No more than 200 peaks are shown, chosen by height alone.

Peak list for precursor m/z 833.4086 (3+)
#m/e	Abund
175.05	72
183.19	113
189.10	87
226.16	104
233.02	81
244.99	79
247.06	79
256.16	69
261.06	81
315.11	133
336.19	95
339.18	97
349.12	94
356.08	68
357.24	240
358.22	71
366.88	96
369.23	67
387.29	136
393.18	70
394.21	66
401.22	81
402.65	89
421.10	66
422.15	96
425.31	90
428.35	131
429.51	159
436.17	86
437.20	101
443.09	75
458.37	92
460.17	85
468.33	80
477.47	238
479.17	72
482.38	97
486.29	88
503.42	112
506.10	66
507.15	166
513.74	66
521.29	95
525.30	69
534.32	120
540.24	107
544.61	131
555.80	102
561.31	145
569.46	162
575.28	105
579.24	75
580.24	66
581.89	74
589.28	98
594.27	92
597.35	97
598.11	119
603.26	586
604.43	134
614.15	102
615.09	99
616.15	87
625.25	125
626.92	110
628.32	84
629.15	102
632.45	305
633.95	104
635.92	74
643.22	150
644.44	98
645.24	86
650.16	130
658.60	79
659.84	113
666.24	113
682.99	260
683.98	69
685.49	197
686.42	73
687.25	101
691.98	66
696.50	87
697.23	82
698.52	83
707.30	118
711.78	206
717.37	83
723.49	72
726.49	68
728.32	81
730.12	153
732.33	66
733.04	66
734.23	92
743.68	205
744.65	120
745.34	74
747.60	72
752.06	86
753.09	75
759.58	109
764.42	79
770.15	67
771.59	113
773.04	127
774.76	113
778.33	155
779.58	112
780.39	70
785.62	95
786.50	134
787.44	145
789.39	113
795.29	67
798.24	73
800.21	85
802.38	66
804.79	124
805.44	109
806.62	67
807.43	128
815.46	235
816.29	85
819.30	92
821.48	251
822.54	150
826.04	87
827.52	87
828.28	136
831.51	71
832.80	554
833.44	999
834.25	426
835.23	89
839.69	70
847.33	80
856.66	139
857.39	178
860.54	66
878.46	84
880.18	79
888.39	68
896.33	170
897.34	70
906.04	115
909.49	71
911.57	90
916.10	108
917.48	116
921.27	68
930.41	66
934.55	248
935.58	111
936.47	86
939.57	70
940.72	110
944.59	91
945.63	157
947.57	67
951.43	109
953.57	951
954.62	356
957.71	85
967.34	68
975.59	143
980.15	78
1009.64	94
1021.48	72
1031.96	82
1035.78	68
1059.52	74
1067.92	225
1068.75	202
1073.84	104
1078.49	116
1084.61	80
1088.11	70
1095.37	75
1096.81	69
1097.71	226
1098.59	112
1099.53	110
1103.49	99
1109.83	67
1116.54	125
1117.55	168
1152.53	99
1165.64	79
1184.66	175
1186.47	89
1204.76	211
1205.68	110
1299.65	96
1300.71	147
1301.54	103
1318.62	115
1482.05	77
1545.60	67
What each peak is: 428.35 [y4], 628.32 [y6], 743.68 [y7], 856.66 [y8], 691.98 [y13 2+], 632.45 [b5], 795.29 [b6], 1116.54 [b9], 1318.62 [b11], 659.84 [b11 2+], 726.49 [y7-NH3], 357.24 [b3 or y3], 878.46 [b15 2+ or b7-H2O], 953.57 [y9 or b8], 744.65 [y7 iso1]
Top candidate: EQVM(ox)QYTGYDSLNPIDSLAPIK
Assignment confidence: 99%
Close rivals: nothing close
Calculated monoisotopic mass: 2497.2047 Da
Explained intensity: 11%
Bond coverage: 8 of 21
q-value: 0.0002
Observed mass: 2497.204 Da
Order not fixed by the main ion series: E1-Q5, T7-Y9, D10-S11, L12-P14, S17-L18, A19-K22

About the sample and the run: Cell pellets lysed in SDS/DTT buffer at 60 °C, TCA/acetone precipitation, filter-aided sample preparation with Trypsin/LysC digestion; 2D-LC-MS/MS, label-free, on an Orbitrap instrument. Experimental condition: organism: Ruminiclostridium cellulolyticum + Desulfovibrio vulgaris + Methanospirillum hungatei + Methanosaeta concilii; strain: H10 + Hildenborough + JF-1 + GP6; material: cells (quad-culture cell pellet); medium: modified VM medium with 10 g/L cellulose. Digestion: trypsin. The instrument was LTQ Orbitrap Elite, and the fragmentation method was HCD. Expect fragment mass errors of up to 0.5 m/z.